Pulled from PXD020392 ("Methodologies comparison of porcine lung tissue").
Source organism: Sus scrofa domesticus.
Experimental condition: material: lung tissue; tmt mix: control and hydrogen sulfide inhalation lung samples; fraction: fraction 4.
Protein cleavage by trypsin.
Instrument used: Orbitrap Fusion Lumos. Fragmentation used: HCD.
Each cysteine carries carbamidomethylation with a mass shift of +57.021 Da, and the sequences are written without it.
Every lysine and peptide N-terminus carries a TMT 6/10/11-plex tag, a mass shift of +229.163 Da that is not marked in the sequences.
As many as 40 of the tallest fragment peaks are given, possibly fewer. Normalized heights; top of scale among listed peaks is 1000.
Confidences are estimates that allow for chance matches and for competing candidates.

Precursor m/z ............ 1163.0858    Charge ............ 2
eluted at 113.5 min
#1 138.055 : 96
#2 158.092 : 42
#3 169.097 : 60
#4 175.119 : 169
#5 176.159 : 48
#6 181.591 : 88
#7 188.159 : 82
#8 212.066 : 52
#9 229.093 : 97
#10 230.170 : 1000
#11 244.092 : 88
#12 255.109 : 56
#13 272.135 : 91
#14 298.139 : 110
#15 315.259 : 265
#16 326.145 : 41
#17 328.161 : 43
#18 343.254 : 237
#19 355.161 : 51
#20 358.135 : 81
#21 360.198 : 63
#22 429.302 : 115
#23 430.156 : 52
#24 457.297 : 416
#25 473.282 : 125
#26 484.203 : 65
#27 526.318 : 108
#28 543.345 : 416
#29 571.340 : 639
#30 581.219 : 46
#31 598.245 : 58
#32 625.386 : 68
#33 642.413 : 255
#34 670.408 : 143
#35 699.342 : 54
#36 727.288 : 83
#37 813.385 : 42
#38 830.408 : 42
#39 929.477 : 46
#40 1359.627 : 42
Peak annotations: 158.092 y1-NH3, 169.097 int(PA), 175.119 y1, 229.093 int(NN), 230.170 intact tag, 244.092 int(EN), 272.135 y2-NH3, 298.139 int(PAE), 315.259 a1, 328.161 int(NNV), 343.254 b1, 355.161 int(PAEG), 358.135 int(NNE), 360.198 y3, 429.302 a2, 430.156 int(EGEN), 457.297 b2, 473.282 y4, 484.203 int(PAEGE), 543.345 a3, 571.340 b3, 598.245 int(PAEGEN), 642.413 a4, 670.408 b4, 699.342 y6-NH3, 813.385 y7-NH3, 830.408 y7, 929.477 y8
Peptide: INNVPAEGENEVNNELANR
Chance of being right: 99%
PTMs: only the fixed ones | Theoretical neutral mass: 2324.1560 Da | Error: +0.5 ppm | Cleavages seen: 9 of 18 | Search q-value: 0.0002 | Protein: CYFIP related Rac1 interactor B (CYRIB, A0A8D0MLW8) | Location: 337-355 | Organism: Sus scrofa | Precursor neutral mass: 2324.157 Da